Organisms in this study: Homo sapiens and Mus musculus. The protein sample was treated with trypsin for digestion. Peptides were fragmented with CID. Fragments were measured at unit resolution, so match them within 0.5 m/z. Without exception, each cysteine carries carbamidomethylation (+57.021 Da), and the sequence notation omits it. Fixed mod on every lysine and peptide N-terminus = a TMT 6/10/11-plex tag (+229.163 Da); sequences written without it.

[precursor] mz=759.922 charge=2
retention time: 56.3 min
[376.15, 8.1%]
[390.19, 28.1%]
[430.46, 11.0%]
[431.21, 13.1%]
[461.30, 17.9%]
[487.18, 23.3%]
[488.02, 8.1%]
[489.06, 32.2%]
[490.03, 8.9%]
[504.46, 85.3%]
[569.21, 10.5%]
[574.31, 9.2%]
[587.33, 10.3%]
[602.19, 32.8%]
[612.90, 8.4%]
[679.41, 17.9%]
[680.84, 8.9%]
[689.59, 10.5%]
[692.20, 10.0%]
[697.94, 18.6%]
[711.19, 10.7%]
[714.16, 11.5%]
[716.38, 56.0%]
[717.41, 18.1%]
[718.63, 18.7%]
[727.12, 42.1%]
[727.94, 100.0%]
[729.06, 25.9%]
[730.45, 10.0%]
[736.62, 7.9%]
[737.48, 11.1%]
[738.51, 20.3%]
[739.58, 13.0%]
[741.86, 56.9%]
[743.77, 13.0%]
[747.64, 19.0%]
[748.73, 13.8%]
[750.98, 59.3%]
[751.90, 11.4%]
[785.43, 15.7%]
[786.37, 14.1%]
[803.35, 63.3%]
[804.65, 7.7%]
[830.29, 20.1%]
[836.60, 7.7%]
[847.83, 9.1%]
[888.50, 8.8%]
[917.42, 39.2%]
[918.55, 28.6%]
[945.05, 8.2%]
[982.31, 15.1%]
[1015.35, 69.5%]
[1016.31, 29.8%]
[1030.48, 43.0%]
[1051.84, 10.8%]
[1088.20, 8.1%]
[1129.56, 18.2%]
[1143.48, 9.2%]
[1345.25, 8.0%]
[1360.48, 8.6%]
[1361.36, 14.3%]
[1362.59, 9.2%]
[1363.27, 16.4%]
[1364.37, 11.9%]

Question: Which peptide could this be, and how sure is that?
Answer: CVLSNPDQK
Confidence: 0.99
Could also be: none

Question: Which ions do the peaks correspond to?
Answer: 376.15 [y1], 390.19 [b1], 461.30 [a2], 487.18 [y2-NH3], 488.02 [y2-NH3 isotope], 489.06 [b2], 490.03 [b2 isotope], 504.46 [y2], 574.31 [a3], 602.19 [b3], 716.38 [y4], 717.41 [y4 isotope], 750.98 [prec-H2O 2+], 785.43 [b5-H2O], 803.35 [b5], 830.29 [y5], 917.42 [y6], 918.55 [y6 isotope], 1015.35 [b7], 1016.31 [b7 isotope], 1030.48 [y7], 1129.56 [y8], 1143.48 [b8]